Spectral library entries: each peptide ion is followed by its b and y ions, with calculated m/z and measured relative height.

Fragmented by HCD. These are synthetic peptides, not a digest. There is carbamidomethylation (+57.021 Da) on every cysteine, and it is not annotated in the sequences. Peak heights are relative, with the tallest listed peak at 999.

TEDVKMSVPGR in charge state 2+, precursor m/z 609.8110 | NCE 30
pk 175.119 130 "y1"
pk 231.098 240 "b2"
pk 232.140 10 "y2"
pk 329.193 360 "y3"
pk 346.124 749 "b3"
pk 387.718 230 "y7²⁺"
pk 428.262 90 "y4"
pk 437.252 210 "y8²⁺"
pk 445.193 180 "b4"
pk 494.766 320 "y9²⁺"
pk 515.294 509 "y5"
pk 559.287 90 "y10²⁺"
pk 573.288 30 "b5"
pk 646.334 999 "y6"
pk 704.328 120 "b6"
pk 774.429 689 "y7"
pk 791.360 30 "b7"
pk 873.497 150 "y8"
pk 890.429 70 "b8"
pk 988.524 240 "y9"
pk 1117.567 10 "y10"

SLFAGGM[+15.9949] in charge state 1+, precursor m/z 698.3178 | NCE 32
pk 166.053 719 "y1"
pk 201.123 559 "b2"
pk 223.075 709 "y2"
pk 280.096 999 "y3"
pk 348.192 889 "b3"
pk 351.133 899 "y4"
pk 419.229 80 "b4"
pk 476.250 50 "b5"
pk 498.202 480 "y5"
pk 533.272 40 "b6"

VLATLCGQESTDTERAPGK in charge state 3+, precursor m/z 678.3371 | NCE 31
pk 147.113 70 "y1"
pk 204.134 30 "y2"
pk 213.160 599 "b2"
pk 284.197 130 "b3"
pk 301.187 270 "y3"
pk 372.224 60 "y4"
pk 437.225 20 "y8²⁺"
pk 528.325 100 "y5"
pk 531.265 50 "y10²⁺"
pk 595.786 40 "y11²⁺"
pk 657.368 50 "y6"
pk 658.359 20 "b6"
pk 659.815 40 "y12²⁺"
pk 688.326 320 "y13²⁺"
pk 758.416 180 "y7"
pk 768.341 779 "y14²⁺"
pk 824.883 460 "y15²⁺"
pk 866.912 40 "b16²⁺"
pk 873.442 110 "y8"
pk 875.407 370 "y16²⁺"
pk 910.926 999 "y17²⁺"
pk 967.468 140 "y18²⁺"
pk 974.490 120 "y9"
pk 1061.522 230 "y10"
pk 1190.565 150 "y11"
pk 1318.623 20 "y12"
pk 1375.645 150 "y13"
pk 1376.636 60 "b13"
pk 1535.675 50 "y14"

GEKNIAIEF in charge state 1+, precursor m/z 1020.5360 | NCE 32
pk 187.071 60 "b2"
pk 315.166 380 "b3"
pk 429.209 999 "b4"
pk 542.293 979 "b5"
pk 613.330 949 "b6"
pk 726.414 549 "b7"
pk 834.472 90 "y7"
pk 855.457 240 "b8"

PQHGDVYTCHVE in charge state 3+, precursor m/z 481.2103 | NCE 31
pk 148.060 659 "y1"
pk 182.092 30 "b3²⁺"
pk 226.119 120 "b2"
pk 247.129 130 "y2"
pk 268.117 999 "b5²⁺"
pk 317.651 220 "b6²⁺"
pk 323.137 60 "y5²⁺"
pk 363.178 120 "b3"
pk 384.188 400 "y3"
pk 404.668 120 "y6²⁺"
pk 535.226 869 "b5"
pk 544.218 380 "y4"
pk 634.294 859 "b6"
pk 645.266 809 "y5"
pk 797.358 100 "b7"
pk 808.329 340 "y6"
pk 1058.436 40 "b9"

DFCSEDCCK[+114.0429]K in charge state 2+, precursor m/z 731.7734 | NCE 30
pk 147.113 100 "y1"
pk 263.103 270 "b2"
pk 389.251 120 "y2"
pk 423.133 250 "b3"
pk 510.165 30 "b4"
pk 520.710 40 "y7²⁺"
pk 549.281 130 "y3"
pk 600.726 609 "y8²⁺"
pk 639.208 20 "b5"
pk 674.260 120 "y9²⁺"
pk 709.312 270 "y4"
pk 754.235 30 "b6"
pk 824.339 440 "y5"
pk 914.266 20 "b7"
pk 953.382 380 "y6"
pk 1040.414 999 "y7"
pk 1200.444 390 "y8"
pk 1316.434 20 "b9"

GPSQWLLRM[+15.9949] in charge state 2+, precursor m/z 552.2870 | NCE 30
pk 155.081 539 "b2"
pk 166.053 160 "y1"
pk 242.114 220 "b3"
pk 322.154 430 "y2"
pk 370.172 210 "b4"
pk 435.238 569 "y3"
pk 469.764 40 "b8²⁺"
pk 523.776 210 "y8²⁺"
pk 548.323 689 "y4"
pk 556.251 90 "b5"
pk 669.336 60 "b6"
pk 734.402 999 "y5"
pk 782.420 60 "b7"
pk 862.460 270 "y6"
pk 938.521 110 "b8"
pk 949.492 490 "y7"

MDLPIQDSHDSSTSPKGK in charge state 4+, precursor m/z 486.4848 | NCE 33
pk 147.113 230 "y1"
pk 204.134 260 "y2"
pk 247.075 909 "b2"
pk 332.229 50 "y3"
pk 360.159 110 "b3"
pk 377.519 50 "y11³⁺"
pk 396.217 40 "y8²⁺"
pk 429.282 310 "y4"
pk 453.730 50 "y9²⁺"
pk 457.212 40 "b4"
pk 496.243 60 "y14³⁺"
pk 516.314 120 "y5"
pk 522.259 110 "y10²⁺"
pk 528.594 999 "y15³⁺"
pk 565.775 210 "y11²⁺"
pk 566.288 240 "y16³⁺"
pk 617.362 100 "y6"
pk 623.289 240 "y12²⁺"
pk 687.318 460 "y13²⁺"
pk 704.394 140 "y7"
pk 743.860 430 "y14²⁺"
pk 791.426 240 "y8"
pk 792.387 420 "y15²⁺"
pk 906.453 170 "y9"
pk 1130.544 50 "y11"
pk 1245.571 60 "y12"

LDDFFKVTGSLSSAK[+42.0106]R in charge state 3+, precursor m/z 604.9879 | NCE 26
pk 175.119 30 "y1"
pk 229.118 210 "b2"
pk 252.150 30 "y4²⁺"
pk 295.666 110 "y5²⁺"
pk 344.145 130 "b3"
pk 345.224 70 "y2"
pk 352.208 30 "y6²⁺"
pk 416.262 160 "y3"
pk 491.214 40 "b4"
pk 503.294 440 "y4"
pk 555.777 30 "b10²⁺"
pk 588.341 110 "y11²⁺"
pk 590.326 999 "y5"
pk 612.319 20 "b11²⁺"
pk 638.282 70 "b5"
pk 655.835 30 "b12²⁺"
pk 661.875 150 "y12²⁺"
pk 703.410 110 "y6"
pk 735.409 140 "y13²⁺"
pk 766.377 30 "b6"
pk 790.442 50 "y7"
pk 792.923 639 "y14²⁺"
pk 847.463 140 "y8"
pk 850.436 430 "y15²⁺"
pk 865.445 60 "b7"
pk 948.511 120 "y9"
pk 966.493 30 "b8"
pk 1023.515 40 "b9"
pk 1047.579 90 "y10"
pk 1110.547 230 "b10"
pk 1223.631 40 "b11"

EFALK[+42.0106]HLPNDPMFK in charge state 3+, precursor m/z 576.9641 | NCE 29
pk 147.113 120 "y1"
pk 261.641 50 "y4²⁺"
pk 277.118 90 "b2"
pk 294.181 240 "y2"
pk 348.155 20 "b3"
pk 376.176 40 "y6²⁺"
pk 424.702 190 "y7²⁺"
pk 481.244 20 "y8²⁺"
pk 522.274 999 "y4"
pk 549.774 200 "y9²⁺"
pk 634.826 619 "y10²⁺"
pk 637.301 90 "y5"
pk 691.368 290 "y11²⁺"
pk 726.887 460 "y12²⁺"
pk 751.344 100 "y6"
pk 800.421 30 "y13²⁺"
pk 848.397 739 "y7"
pk 961.481 180 "y8"
pk 1098.540 140 "y9"

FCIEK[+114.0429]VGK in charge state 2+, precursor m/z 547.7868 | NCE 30
pk 147.113 60 "y1"
pk 204.134 210 "y2"
pk 303.203 160 "y3"
pk 308.106 639 "b2"
pk 394.237 10 "y6²⁺"
pk 421.190 70 "b3"
pk 474.253 200 "y7²⁺"
pk 545.341 200 "y4"
pk 550.233 30 "b4"
pk 674.383 500 "y5"
pk 787.467 999 "y6"
pk 792.371 30 "b5"
pk 891.439 40 "b6"
pk 947.498 260 "y7"

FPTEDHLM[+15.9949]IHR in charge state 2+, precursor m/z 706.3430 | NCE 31
pk 175.119 555 "y1"
pk 245.128 197 "b2"
pk 312.178 247 "y2"
pk 346.176 86 "b3"
pk 411.724 160 "y6²⁺"
pk 425.262 160 "y3"
pk 469.237 74 "y7²⁺"
pk 475.219 49 "b4"
pk 533.759 99 "y8²⁺"
pk 572.297 123 "y4"
pk 584.282 271 "y9²⁺"
pk 590.246 173 "b5"
pk 632.809 999 "y10²⁺"
pk 685.381 173 "y5"
pk 727.305 99 "b6"
pk 822.440 308 "y6"
pk 840.389 99 "b7"
pk 937.467 259 "y7"
pk 987.424 62 "b8"
pk 1066.510 160 "y8"
pk 1167.557 271 "y9"

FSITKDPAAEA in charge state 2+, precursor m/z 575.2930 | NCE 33
pk 219.098 314 "y2"
pk 235.108 999 "b2"
pk 290.135 171 "y3"
pk 348.192 57 "b3"
pk 395.211 171 "b7²⁺"
pk 430.729 143 "b8²⁺"
pk 449.239 200 "b4"
pk 458.225 514 "y5"
pk 466.248 143 "b9²⁺"
pk 530.769 57 "b10²⁺"
pk 573.251 114 "y6"
pk 577.334 57 "b5"
pk 692.361 428 "b6"
pk 701.346 285 "y7"
pk 789.414 57 "b7"
pk 802.394 628 "y8"
pk 860.451 400 "b8"
pk 915.478 371 "y9"
pk 931.488 742 "b9"
pk 1002.510 200 "y10"
pk 1060.531 57 "b10"

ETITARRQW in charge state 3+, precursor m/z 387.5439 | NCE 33
pk 205.097 30 "y1"
pk 323.183 20 "y4²⁺"
pk 358.701 140 "y5²⁺"
pk 409.225 999 "y6²⁺"
pk 414.738 10 "b7²⁺"
pk 465.767 490 "y7²⁺"
pk 489.257 20 "y3"
pk 516.291 110 "y8²⁺"